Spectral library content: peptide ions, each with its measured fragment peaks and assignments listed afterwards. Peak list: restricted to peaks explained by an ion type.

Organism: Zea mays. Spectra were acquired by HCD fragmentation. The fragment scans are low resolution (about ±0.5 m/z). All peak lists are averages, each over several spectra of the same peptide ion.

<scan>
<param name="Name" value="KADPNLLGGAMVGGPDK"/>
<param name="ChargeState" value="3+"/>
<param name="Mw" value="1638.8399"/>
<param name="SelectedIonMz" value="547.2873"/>
<mz_values>147.1 315.2 320.3 341.2 359.3 398.3 405.4 412.3 416.3 417.2 473.3 474.3 509.3 526.3 527.4 572.4 573.4 611.4 621.4 622.4 623.3 639.4 640.5 703.4 704.4 752.5 774.5 831.4 866.5 888.5 889.5 937.6 938.6 1001.5 1068.6</mz_values>
<intensity_values>1161 1296 675 612 2173 583 629 631 2510 582 6455 1840 1338 5488 1381 5215 1454 1488 615 1725 832 9170 2883 2749 1093 847 976 1857 1305 10000 4436 1586 721 716 690</intensity_values>
<annotation>"y1" "b3" "b6^2+" "y3-18" "y3" "y4-18" "b8^2+" "b4" "y4" "y4 13C" "y5" "y5 13C" "b5-17" "b5" "b5 13C" "y6" "y6 13C" "a6" "b6-18" "b6-17" "b6-17 13C" "b6" "b6 13C" "y7" "y7 13C" "b7" "y8" "y9" "b9" "y10" "y10 13C" "b10" "b10 13C" "y11" "b11"</annotation>
</scan>
P(correct): 0.99

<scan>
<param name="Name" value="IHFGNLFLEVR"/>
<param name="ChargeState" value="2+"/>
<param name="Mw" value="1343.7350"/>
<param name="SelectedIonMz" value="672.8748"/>
<mz_values>157.1 158.2 175.1 223.2 234.2 251.2 257.2 274.2 285.2 380.3 398.3 399.2 516.4 616.5 776.6 777.7 829.6 890.6 947.6 948.6 1077.7 1094.7 1095.7</mz_values>
<intensity_values>259 273 1040 1436 2183 5244 964 1635 1003 322 1322 261 452 3127 510 286 284 561 4824 1340 332 10000 3528</intensity_values>
<annotation>"y1-18" "y1-17" "y1" "a2" "b2-17" "b2" "y2-17" "y2" "b5^2+" "b3-18" "b3" "b3 13C" "y4" "y10^2+" "y6" "y6 13C" "b7" "y7" "y8" "y8 13C" "y9-17" "y9" "y9 13C"</annotation>
</scan>
P(correct): 0.99